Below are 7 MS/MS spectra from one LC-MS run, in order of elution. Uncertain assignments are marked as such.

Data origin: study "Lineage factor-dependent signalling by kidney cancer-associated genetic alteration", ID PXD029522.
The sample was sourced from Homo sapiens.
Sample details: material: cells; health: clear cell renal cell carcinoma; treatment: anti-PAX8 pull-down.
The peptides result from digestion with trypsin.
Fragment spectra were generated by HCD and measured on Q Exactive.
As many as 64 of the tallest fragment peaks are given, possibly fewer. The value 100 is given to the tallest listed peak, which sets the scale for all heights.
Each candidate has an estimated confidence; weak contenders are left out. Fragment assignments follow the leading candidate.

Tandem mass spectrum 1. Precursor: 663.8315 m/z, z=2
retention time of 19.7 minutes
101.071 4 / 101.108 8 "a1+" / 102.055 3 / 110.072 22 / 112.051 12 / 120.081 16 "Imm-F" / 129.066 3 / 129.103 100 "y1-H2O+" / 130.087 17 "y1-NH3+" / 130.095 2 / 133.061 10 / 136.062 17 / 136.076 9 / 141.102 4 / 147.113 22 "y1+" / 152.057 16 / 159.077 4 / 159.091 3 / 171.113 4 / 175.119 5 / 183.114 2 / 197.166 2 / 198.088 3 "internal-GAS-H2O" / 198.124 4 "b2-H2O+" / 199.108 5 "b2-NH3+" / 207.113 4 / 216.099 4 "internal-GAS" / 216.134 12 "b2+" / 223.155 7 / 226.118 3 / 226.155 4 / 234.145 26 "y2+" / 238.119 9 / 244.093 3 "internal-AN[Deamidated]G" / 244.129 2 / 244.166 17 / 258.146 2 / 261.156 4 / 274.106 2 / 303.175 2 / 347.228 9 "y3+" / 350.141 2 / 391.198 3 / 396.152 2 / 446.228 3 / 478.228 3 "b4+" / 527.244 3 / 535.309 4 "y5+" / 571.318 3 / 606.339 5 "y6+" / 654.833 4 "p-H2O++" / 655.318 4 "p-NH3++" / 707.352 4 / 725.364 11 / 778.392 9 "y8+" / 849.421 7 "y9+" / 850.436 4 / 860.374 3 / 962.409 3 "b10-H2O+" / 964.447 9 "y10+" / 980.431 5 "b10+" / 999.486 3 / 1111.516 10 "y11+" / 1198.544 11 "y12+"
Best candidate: KSFDAN[Deamidated]GASTLSK
Reliability: highly likely, 95%
Stretches of unproven order: N6-G7, S9-T10

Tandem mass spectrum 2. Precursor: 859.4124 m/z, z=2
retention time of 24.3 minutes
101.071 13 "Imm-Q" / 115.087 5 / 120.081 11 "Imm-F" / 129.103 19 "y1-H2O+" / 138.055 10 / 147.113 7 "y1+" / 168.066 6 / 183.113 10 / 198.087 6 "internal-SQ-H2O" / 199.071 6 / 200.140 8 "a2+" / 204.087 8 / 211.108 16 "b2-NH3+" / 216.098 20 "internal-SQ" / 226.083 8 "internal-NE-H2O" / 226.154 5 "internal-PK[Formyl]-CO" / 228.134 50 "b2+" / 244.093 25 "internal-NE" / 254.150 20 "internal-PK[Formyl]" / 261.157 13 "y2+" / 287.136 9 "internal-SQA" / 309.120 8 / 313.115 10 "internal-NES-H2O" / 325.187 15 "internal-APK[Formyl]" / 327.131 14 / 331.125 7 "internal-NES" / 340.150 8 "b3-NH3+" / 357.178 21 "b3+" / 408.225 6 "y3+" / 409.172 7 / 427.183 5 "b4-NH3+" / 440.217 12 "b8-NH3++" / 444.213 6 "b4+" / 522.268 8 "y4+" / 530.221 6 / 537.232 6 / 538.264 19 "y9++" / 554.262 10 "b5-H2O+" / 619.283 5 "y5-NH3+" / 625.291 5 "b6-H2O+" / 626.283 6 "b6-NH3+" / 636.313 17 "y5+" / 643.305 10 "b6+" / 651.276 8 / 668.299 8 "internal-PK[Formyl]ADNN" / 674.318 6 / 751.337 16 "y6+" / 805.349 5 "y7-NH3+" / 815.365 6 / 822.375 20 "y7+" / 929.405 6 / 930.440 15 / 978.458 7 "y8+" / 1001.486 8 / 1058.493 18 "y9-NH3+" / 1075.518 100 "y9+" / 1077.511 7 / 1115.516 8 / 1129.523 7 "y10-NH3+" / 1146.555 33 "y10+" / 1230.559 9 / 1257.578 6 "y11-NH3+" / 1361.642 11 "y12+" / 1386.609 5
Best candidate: LNESQAPK[Formyl]ADNNFNK
Reliability: highly likely, 90%
Stretches of unproven order: L1-N2

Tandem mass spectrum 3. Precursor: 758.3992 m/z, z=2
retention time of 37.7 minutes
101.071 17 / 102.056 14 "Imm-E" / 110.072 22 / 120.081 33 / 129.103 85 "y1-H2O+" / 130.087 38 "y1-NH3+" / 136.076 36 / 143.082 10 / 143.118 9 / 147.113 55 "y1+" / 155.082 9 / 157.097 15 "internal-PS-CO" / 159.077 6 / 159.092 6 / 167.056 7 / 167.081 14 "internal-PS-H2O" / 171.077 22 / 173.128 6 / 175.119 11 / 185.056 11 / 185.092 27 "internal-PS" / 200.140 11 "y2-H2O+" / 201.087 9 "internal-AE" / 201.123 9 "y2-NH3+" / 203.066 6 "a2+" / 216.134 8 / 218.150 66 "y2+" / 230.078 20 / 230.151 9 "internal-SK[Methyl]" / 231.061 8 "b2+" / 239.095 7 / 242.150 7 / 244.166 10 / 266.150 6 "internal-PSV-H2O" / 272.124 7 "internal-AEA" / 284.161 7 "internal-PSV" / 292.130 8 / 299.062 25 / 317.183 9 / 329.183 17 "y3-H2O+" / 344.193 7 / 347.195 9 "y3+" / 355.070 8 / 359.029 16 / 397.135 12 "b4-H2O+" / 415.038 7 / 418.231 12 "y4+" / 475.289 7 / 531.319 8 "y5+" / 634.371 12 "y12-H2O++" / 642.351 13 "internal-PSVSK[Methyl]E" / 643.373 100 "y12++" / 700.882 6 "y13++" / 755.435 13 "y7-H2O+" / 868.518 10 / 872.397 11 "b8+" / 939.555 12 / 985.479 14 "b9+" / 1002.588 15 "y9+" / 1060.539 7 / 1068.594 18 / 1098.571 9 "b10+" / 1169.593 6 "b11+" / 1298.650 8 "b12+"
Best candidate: DDPSVSK[Methyl]EILAEAK
Reliability: more likely than not, 70%
Alternative assignments: DDPSVSKE[Methyl]ILAEAK, less likely, 15%
These differ only in where the modification sits.

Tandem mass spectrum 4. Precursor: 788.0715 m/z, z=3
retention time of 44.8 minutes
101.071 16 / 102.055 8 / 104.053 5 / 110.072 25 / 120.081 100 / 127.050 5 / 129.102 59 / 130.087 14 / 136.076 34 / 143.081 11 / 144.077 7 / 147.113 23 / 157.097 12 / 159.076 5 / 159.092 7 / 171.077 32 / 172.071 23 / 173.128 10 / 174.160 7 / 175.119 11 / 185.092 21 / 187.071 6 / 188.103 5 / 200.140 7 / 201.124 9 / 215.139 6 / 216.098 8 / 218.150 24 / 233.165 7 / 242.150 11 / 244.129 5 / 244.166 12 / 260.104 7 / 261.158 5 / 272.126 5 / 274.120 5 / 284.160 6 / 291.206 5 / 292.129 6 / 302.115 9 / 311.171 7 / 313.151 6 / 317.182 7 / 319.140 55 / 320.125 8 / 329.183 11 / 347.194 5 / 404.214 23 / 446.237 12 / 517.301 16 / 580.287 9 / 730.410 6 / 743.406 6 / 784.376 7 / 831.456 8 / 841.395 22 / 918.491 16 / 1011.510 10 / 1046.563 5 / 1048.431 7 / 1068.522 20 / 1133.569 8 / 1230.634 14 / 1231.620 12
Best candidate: unidentified

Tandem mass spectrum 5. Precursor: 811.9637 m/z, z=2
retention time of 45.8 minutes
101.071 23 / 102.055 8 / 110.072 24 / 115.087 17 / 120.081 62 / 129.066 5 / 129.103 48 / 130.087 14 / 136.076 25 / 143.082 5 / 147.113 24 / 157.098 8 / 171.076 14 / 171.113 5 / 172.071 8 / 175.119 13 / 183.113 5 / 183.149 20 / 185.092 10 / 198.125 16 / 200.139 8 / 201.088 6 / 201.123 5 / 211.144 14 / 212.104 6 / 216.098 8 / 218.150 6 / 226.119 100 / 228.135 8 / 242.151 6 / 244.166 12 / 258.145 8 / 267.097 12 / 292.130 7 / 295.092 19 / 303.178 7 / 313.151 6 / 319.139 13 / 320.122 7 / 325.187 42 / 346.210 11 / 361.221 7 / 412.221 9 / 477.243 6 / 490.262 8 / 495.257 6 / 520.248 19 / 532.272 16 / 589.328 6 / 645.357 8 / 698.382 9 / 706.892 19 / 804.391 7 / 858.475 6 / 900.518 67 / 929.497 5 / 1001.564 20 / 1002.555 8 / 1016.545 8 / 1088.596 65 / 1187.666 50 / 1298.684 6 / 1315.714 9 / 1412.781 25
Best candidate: no confident match

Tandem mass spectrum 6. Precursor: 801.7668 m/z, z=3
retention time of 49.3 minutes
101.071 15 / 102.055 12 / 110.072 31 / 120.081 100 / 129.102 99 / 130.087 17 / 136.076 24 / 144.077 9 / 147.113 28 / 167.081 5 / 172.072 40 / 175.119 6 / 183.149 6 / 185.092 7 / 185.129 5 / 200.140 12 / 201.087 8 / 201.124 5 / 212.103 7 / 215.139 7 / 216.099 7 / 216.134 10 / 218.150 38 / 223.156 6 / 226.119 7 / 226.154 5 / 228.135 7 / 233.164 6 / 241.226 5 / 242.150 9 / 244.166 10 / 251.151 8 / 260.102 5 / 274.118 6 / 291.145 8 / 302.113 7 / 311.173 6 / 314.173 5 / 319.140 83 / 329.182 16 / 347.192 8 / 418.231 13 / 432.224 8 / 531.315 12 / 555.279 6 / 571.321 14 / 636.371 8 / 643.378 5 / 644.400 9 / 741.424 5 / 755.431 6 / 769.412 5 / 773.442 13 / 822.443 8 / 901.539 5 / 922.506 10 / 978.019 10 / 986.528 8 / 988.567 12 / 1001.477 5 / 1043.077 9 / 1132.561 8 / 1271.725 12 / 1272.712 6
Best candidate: unassigned

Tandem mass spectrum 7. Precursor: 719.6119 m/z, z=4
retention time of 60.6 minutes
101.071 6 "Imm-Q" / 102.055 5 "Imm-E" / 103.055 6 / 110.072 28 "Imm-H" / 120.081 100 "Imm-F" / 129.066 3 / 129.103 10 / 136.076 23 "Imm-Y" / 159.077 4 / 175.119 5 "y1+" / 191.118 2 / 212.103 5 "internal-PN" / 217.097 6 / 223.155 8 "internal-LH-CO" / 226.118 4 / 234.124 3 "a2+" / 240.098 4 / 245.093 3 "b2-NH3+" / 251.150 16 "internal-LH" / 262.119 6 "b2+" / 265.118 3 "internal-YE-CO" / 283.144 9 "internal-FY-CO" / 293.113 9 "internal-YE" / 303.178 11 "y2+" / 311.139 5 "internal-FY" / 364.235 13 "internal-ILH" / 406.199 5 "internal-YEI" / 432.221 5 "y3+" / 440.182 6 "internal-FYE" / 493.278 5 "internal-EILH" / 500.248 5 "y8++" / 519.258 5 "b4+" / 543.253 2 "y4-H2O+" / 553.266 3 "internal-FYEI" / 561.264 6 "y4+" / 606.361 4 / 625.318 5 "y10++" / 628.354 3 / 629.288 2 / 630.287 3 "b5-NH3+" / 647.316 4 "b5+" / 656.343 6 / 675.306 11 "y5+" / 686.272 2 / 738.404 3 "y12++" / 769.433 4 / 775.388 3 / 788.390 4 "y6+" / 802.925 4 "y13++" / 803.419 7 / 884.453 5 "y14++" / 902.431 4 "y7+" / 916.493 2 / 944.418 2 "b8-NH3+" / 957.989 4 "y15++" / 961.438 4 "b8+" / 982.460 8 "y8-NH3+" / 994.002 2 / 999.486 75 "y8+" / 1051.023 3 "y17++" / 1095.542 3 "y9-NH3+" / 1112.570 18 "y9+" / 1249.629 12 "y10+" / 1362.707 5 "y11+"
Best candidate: FNKEQQN[Deamidated]AFYEILHLPNLNEEQR
Reliability: more likely than not, 75%
Alternative assignments: FNKEQQNAFYEILHLPNLNEEQR picked at isotope +1, less likely, 5%
Either deamidation, or the instrument picked a heavier isotope.